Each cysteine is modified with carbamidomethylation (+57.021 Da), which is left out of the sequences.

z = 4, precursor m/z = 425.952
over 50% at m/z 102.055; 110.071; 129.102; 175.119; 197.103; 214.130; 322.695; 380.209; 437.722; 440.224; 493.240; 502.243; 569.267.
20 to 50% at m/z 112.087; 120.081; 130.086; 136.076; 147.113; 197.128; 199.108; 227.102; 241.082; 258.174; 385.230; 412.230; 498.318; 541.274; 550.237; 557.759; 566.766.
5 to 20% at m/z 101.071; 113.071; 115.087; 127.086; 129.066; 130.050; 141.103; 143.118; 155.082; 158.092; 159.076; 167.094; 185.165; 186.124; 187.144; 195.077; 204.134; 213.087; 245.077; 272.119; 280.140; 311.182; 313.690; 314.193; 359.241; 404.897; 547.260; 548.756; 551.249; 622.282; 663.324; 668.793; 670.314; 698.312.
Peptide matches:
1. GRPEEEEDDELARR (99%)
Modified residues: none
Monoisotopic mass: 1699.7762 Da
Share of listed intensity explained: 64%
Protein match: Oxygen-dependent coproporphyrinogen-III oxidase, mitochondrial (CPOX, A0A9L0R251)
Species: Equus caballus
Residues whose order the peaks leave open: G1-R2, L11-R13
Peak identities:
mz,ion
102.055,immonium E
112.087,immonium R-NH3
158.092,y_1-NH3
175.119,y_1
197.103,b_2-NH3
199.108,int PE-CO
214.130,b_2
227.102,int PE
245.077,int ED
258.174,y_4^2+
311.182,b_3
313.690,y_5-H2O^2+
314.193,y_2-NH3
322.695,y_5^2+
380.209,y_6^2+
385.230,y_3-NH3
412.230,a_4
437.722,y_7^2+
440.224,b_4
493.240,y_8-H2O^2+
498.318,y_4-NH3
502.243,y_8^2+
541.274,a_5
557.759,y_9-H2O^2+
566.766,y_9^2+
569.267,b_5
622.282,y_10-H2O^2+
670.314,a_6
698.312,b_6

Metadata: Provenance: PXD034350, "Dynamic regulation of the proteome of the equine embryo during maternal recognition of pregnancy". Material from Equus caballus was analysed. The protein sample was treated with trypsin for digestion. Instrument = Q Exactive HF; fragmentation = HCD.